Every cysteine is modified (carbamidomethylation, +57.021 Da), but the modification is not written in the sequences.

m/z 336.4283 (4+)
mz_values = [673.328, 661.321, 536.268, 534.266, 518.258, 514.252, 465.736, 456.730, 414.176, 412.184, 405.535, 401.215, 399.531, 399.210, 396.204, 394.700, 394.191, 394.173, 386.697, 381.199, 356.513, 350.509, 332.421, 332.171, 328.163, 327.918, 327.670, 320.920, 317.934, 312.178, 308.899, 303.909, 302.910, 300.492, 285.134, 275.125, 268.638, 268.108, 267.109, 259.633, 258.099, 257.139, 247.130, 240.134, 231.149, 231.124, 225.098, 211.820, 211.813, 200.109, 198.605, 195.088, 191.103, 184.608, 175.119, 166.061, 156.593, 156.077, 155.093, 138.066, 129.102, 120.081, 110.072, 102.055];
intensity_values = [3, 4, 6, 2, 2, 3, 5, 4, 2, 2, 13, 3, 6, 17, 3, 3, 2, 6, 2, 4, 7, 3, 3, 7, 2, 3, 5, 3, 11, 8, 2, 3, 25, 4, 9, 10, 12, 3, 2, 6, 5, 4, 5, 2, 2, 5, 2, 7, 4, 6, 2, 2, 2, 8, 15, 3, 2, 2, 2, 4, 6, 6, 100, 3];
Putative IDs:
* KFHEKHHSHR, 0.99
PTMs: none; Elemental formula: C59H87N23O14; Calculated mass: 1341.6803 Da; Intensity explained: 66%; Backbone bonds with an ion: 9 of 9; Observed mass: 1341.684 Da; Stretches of unproven order: none
Interpreted peaks: immonium E = 102.055; immonium H = 110.072; immonium F = 120.081; y(2) 2+ = 156.593; y(1) = 175.119; y(3)-H2O 2+ = 191.103; b(3)-NH3 2+ = 198.605; y(3) 2+ = 200.109; int HS = 225.098; int HH-CO = 247.130; int FH-CO = 257.139; y(4)-H2O 2+ = 259.633; int HE = 267.109; y(4) 2+ = 268.638; int HH = 275.125; int FH = 285.134; y(2) = 312.178; y(5)-H2O 2+ = 328.163; precursor-NH3 4+ = 332.171; precursor-NH3 4+ M+1 = 332.421; y(8) 3+ = 356.513; y(3)-H2O = 381.199; b(3)-NH3 = 396.204; y(3) = 399.210; y(6) 2+ = 401.215; y(9) 3+ = 405.535; int FHE = 414.176; y(7)-H2O 2+ = 456.730; y(7) 2+ = 465.736; y(4)-H2O = 518.258; y(8) 2+ = 534.266; y(4) = 536.268; y(5) = 673.328

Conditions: Source species: Homo sapiens. Sample conditions: strain: U2OS; material: cells; extract: SUMO-modified peptides enriched; method: Q Exactive HF, fractionated; fraction: fraction 5. Proteins were subjected to digestion with trypsin. The fragmentation method was HCD.